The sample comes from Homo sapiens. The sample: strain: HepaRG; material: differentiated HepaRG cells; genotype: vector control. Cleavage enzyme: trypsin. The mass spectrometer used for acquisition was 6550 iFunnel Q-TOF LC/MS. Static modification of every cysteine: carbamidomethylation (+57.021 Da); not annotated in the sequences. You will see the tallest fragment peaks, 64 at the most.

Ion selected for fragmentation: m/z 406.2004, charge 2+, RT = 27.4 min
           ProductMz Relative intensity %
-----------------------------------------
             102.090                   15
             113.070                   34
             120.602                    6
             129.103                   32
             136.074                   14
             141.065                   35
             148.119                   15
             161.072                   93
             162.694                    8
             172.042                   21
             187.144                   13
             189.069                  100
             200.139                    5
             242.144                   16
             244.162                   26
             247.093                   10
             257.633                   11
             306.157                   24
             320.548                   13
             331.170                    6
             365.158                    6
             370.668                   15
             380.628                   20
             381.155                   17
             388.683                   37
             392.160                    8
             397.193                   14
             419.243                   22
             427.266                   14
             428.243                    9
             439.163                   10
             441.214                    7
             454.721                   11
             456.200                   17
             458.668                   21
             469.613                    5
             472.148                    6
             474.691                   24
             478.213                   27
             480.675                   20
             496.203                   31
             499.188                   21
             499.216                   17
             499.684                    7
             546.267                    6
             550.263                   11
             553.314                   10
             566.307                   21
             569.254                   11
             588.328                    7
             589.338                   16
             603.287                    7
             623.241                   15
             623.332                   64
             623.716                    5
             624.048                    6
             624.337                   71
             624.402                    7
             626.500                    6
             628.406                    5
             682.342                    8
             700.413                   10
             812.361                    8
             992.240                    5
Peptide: GMGFLMR (prob. 95%)
PTMs: none; Chemical formula: C35H58N10O8S2; Calculated monoisotopic mass: 810.3881 Da; Bond coverage: 4 of 6; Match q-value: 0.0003; Protein's organism: Homo sapiens; Measured neutral mass: 810.386 Da
Interpreted peaks:
306.16 y2
419.24 y3
566.31 y4
623.33 y5
189.07 b2
161.07 a2
397.19 precursor-18^2